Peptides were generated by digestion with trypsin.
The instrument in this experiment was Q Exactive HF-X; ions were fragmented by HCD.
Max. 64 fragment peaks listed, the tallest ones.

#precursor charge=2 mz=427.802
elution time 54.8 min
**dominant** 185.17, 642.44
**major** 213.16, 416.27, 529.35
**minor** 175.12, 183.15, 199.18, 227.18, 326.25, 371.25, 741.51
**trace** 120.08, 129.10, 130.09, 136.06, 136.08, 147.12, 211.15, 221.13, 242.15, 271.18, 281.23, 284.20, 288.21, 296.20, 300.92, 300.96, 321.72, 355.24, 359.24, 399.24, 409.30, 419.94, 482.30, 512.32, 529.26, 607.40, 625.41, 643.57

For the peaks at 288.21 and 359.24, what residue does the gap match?
With a residue mass of 71.04, alanine (A) matches the gap of 71.03.

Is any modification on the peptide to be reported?
None to report.

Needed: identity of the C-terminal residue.
It is arginine (R).

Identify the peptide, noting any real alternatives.
LVLLGALR (prob. 99%)

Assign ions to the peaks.
- y6, 642.44
- a2, 185.17
- b2, 213.16
- y4, 416.27
- y5, 529.35
- y7, 741.51
- b3, 326.25
- int LL-CO, 199.18
- y1, 175.12
- int LL, 227.18
- y2-NH3, 271.18
- y3, 359.24
- y4-NH3, 399.24
- int LGA, 242.15
- int LLGA, 355.24
- y6-NH3, 625.41
- y5-NH3, 512.32
- y6++, 321.72
- int LLG, 284.20
- y2, 288.21

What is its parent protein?
DUF910 domain-containing protein (yqgQ, A0A1D2KQ53, Brochothrix thermosphacta), residues 53 to 60.

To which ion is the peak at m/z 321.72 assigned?
The peak at m/z 321.72 is y6++: the last 6 residues (LLGALR), charge 2+.